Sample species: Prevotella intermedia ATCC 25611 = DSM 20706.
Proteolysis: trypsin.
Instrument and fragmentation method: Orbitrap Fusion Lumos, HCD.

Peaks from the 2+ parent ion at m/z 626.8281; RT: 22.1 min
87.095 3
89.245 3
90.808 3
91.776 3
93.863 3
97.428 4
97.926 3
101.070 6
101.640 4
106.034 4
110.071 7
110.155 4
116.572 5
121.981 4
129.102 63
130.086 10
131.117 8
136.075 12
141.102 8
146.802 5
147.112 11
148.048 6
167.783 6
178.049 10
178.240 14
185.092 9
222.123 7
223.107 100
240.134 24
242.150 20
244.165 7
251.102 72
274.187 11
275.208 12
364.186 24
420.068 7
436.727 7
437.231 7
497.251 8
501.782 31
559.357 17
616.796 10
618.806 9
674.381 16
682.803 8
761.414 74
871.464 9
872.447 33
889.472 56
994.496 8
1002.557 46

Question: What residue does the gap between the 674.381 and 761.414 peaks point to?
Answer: Here the gap is 87.033, a match for serine (S) with its residue mass of 87.032.

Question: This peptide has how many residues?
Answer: The peptide has 11 residues.

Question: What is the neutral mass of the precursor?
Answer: 1251.642 Da, from (m/z − 1.00728) × 2.

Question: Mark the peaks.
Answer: {"imm. Q": 101.070, "y1-H2O": 129.102, "y1-NH3": 130.086, "imm. Y": 136.075, "y1": 147.112, "a2": 223.107, "internal LQ": 242.150, "b2": 251.102, "y2": 275.208, "b3": 364.186, "y8-NH3^2": 436.727, "y8-NH3^2 isotope": 437.231, "y9^2": 501.782, "y5": 559.357, "y6": 674.381, "y7": 761.414, "y8-H2O": 871.464, "y8-NH3": 872.447, "y8": 889.472, "y9": 1002.557}

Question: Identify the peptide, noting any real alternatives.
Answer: SYLQSDANVKK (99%)

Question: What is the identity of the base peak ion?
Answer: The ion at m/z 223.107 is a2, corresponding to the first 2 residues (SY), charge 1+, minus CO.

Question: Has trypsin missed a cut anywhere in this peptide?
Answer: 1 (after K10).